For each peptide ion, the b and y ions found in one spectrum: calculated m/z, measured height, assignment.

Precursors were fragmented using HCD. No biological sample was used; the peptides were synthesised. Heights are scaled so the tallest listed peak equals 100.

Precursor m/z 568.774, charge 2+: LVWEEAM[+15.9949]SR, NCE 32
mz: 175.119, ab: 5.0, ann: y1
mz: 213.160, ab: 34.0, ann: b2
mz: 262.151, ab: 7.0, ann: y2
mz: 399.239, ab: 5.0, ann: b3
mz: 409.186, ab: 8.0, ann: y3
mz: 462.698, ab: 17.0, ann: y7(2+)
mz: 480.223, ab: 30.0, ann: y4
mz: 512.232, ab: 1.0, ann: y8(2+)
mz: 528.282, ab: 4.0, ann: b4
mz: 609.266, ab: 75.0, ann: y5
mz: 738.309, ab: 78.0, ann: y6
mz: 924.388, ab: 100.0, ann: y7
mz: 1023.456, ab: 6.0, ann: y8

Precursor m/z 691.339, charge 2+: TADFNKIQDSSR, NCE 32
mz: 173.092, ab: 25.0, ann: b2
mz: 175.119, ab: 16.7, ann: y1
mz: 262.151, ab: 2.8, ann: y2
mz: 288.119, ab: 58.3, ann: b3
mz: 349.183, ab: 58.3, ann: y3
mz: 417.227, ab: 8.3, ann: y7(2+)
mz: 435.187, ab: 5.6, ann: b4
mz: 464.210, ab: 22.2, ann: y4
mz: 474.249, ab: 13.9, ann: y8(2+)
mz: 547.783, ab: 36.1, ann: y9(2+)
mz: 549.230, ab: 8.3, ann: b5
mz: 592.269, ab: 75.0, ann: y5
mz: 605.297, ab: 50.0, ann: y10(2+)
mz: 640.815, ab: 22.2, ann: y11(2+)
mz: 677.325, ab: 5.6, ann: b6
mz: 705.353, ab: 100.0, ann: y6
mz: 790.409, ab: 16.7, ann: b7
mz: 833.448, ab: 41.7, ann: y7
mz: 918.468, ab: 2.8, ann: b8
mz: 947.490, ab: 47.2, ann: y8
mz: 1033.495, ab: 8.3, ann: b9
mz: 1094.559, ab: 19.4, ann: y9
mz: 1209.586, ab: 22.2, ann: y10

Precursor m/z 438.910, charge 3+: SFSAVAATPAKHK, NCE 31
mz: 147.113, ab: 13.0, ann: y1
mz: 235.108, ab: 56.0, ann: b2
mz: 284.172, ab: 33.0, ann: y2
mz: 290.682, ab: 20.0, ann: y5(2+)
mz: 322.140, ab: 8.0, ann: b3
mz: 341.206, ab: 7.0, ann: y6(2+)
mz: 376.724, ab: 4.0, ann: y7(2+)
mz: 412.243, ab: 30.0, ann: y8(2+)
mz: 461.777, ab: 32.0, ann: y9(2+)
mz: 483.304, ab: 6.0, ann: y4
mz: 497.296, ab: 10.0, ann: y10(2+)
mz: 540.812, ab: 50.0, ann: y11(2+)
mz: 580.357, ab: 100.0, ann: y5
mz: 614.346, ab: 3.0, ann: y12(2+)
mz: 681.404, ab: 41.0, ann: y6
mz: 752.441, ab: 46.0, ann: y7
mz: 823.478, ab: 71.0, ann: y8
mz: 922.547, ab: 12.0, ann: y9

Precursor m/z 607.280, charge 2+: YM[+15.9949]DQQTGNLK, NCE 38
mz: 147.113, ab: 57.0, ann: y1
mz: 260.197, ab: 43.0, ann: y2
mz: 311.106, ab: 42.0, ann: b2
mz: 374.240, ab: 27.0, ann: y3
mz: 426.133, ab: 25.0, ann: b3
mz: 431.261, ab: 79.0, ann: y4
mz: 525.748, ab: 1.0, ann: y9(2+)
mz: 532.309, ab: 100.0, ann: y5
mz: 554.192, ab: 8.0, ann: b4
mz: 660.367, ab: 35.0, ann: y6
mz: 682.250, ab: 4.0, ann: b5
mz: 788.426, ab: 24.0, ann: y7
mz: 903.453, ab: 77.0, ann: y8
mz: 1050.488, ab: 7.0, ann: y9

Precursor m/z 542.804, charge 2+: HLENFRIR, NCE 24
mz: 175.119, ab: 100.0, ann: y1
mz: 251.150, ab: 98.0, ann: b2
mz: 353.211, ab: 16.0, ann: y5(2+)
mz: 380.193, ab: 33.0, ann: b3
mz: 417.733, ab: 21.0, ann: y6(2+)
mz: 474.275, ab: 45.0, ann: y7(2+)
mz: 591.373, ab: 12.0, ann: y4
mz: 705.415, ab: 55.0, ann: y5
mz: 797.405, ab: 21.0, ann: b6
mz: 834.458, ab: 82.0, ann: y6
mz: 910.489, ab: 52.0, ann: b7
mz: 947.542, ab: 22.0, ann: y7

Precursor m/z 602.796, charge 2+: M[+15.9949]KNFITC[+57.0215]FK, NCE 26
mz: 147.113, ab: 12.0, ann: y1
mz: 276.138, ab: 37.0, ann: b2
mz: 294.181, ab: 13.0, ann: y2
mz: 390.181, ab: 17.0, ann: b3
mz: 454.212, ab: 15.0, ann: y3
mz: 529.279, ab: 8.0, ann: y8(2+)
mz: 537.249, ab: 9.0, ann: b4
mz: 555.260, ab: 48.0, ann: y4
mz: 650.333, ab: 13.0, ann: b5
mz: 668.344, ab: 28.0, ann: y5
mz: 751.381, ab: 5.0, ann: b6
mz: 815.412, ab: 47.0, ann: y6
mz: 911.411, ab: 8.0, ann: b7
mz: 929.455, ab: 100.0, ann: y7
mz: 1057.550, ab: 7.0, ann: y8
mz: 1058.480, ab: 7.0, ann: b8